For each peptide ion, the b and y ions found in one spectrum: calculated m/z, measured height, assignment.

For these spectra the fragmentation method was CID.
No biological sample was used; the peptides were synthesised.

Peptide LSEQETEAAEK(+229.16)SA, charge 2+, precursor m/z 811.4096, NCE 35
(330.166 1) b3
(403.234 2) y6++
(458.225 5) b4
(467.756 2) y7++
(534.345 42) y3
(582.801 4) y9++
(587.267 17) b5
(646.830 15) y10++
(663.387 55) y4
(688.315 12) b6
(711.352 11) y11++
(723.370 94) b11++
(734.425 55) y5
(754.867 12) y12++
(766.886 100) b12++
(805.462 14) y6
(817.357 4) b7
(888.395 15) b8
(934.504 18) y7
(959.432 17) b9
(1035.552 29) y8
(1088.474 14) b10
(1164.595 10) y9
(1292.653 1) y10

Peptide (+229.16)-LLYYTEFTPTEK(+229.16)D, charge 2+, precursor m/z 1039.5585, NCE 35
(343.254 20) b1
(456.338 24) b2
(491.303 17) y2
(533.785 1) y7++
(598.306 11) y8++
(619.402 23) b3
(620.345 10) y3
(648.830 5) y9++
(721.393 7) y4
(730.361 11) y10++
(782.465 27) b4
(811.893 11) y11++
(818.446 59) y5
(868.435 3) y12++
(883.513 31) b5
(919.493 19) y6
(973.040 100) b12++
(1012.555 100) b6
(1066.562 18) y7
(1159.624 17) b7
(1195.604 10) y8
(1260.671 22) b8
(1296.652 33) y9
(1357.724 2) b9
(1458.772 7) b10
(1459.715 18) y10
(1587.814 4) b11
(1622.779 10) y11
(1735.863 5) y12

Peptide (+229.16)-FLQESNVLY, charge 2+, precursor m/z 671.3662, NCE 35
(295.165 36) y2
(377.239 4) b1
(490.323 28) b2
(508.277 4) y4
(618.381 12) b3
(747.424 8) b4
(834.456 4) b5
(948.499 20) b6
(1047.567 100) b7
(1160.651 4) b8

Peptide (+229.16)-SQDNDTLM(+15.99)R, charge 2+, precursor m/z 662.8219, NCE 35
(536.286 67) y4
(560.288 83) b3
(765.356 50) y6
(789.358 100) b5

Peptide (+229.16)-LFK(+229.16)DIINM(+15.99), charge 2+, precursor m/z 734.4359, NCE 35
(280.096 4) y2
(343.254 7) b1
(393.180 2) y3
(481.807 100) b4++
(490.323 4) b2
(506.264 3) y4
(538.349 37) b5++
(594.891 47) b6++
(621.291 2) y5
(651.913 51) b7++
(847.581 4) b3
(962.608 13) b4
(978.549 4) y6
(1075.692 8) b5
(1125.618 6) y7
(1188.776 13) b6
(1302.819 2) b7

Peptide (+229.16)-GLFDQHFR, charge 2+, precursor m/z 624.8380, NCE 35
(287.192 4) b1
(322.187 2) y2
(400.276 5) b2
(459.246 3) y3
(464.248 12) b6++
(537.782 5) b7++
(547.344 6) b3
(587.305 86) y4
(662.371 100) b4
(702.332 4) y5
(790.430 12) b5
(849.400 6) y6
(927.489 7) b6
(962.484 2) y7
(1074.557 8) b7

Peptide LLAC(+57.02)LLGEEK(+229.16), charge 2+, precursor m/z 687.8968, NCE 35
(227.175 5) b2
(298.213 3) b3
(376.276 87) y1
(402.737 1) y5++
(458.243 26) b4
(459.279 12) y6++
(505.318 100) y2
(539.294 34) y7++
(571.327 68) b5
(574.813 43) y8++
(631.355 17) y9++
(634.361 72) y3
(691.382 12) y4
(741.433 30) b7
(804.466 89) y5
(870.475 37) b8
(917.551 29) y6
(999.518 33) b9
(1077.581 10) y7
(1148.618 9) y8

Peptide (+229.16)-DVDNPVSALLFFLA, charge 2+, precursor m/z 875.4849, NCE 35
(350.207 17) y3
(497.276 33) y4
(559.292 17) b3
(610.360 33) y5
(673.335 50) b4
(723.444 17) y6
(770.388 17) b5
(1027.526 33) b8
(1140.610 67) b9
(1253.694 100) b10
(1400.762 67) b11